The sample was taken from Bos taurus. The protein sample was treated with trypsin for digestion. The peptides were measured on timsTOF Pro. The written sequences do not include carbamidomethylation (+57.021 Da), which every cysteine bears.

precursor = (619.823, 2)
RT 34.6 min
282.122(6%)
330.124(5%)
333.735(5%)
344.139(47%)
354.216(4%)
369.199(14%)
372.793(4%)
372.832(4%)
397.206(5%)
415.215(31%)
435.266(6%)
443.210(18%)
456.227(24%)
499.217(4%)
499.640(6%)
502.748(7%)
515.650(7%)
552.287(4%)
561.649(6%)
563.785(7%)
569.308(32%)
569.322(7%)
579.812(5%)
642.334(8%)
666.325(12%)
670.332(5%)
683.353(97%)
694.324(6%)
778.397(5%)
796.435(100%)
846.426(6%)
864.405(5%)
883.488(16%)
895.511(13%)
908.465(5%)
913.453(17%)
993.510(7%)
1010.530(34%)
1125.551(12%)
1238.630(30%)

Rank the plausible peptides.
IDDVINISGHR
How sure: 0.99

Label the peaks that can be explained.
796.435	y7
683.353	y6
344.139	b3
1010.530	y9
415.215	a4
456.227	y4
443.210	b4
369.199	y3
895.511	y8
1125.551	y10
666.325	y6-NH3
993.510	y9-NH3
569.322	y5
670.332	b6
330.124	int(DDV)
552.287	y5-NH3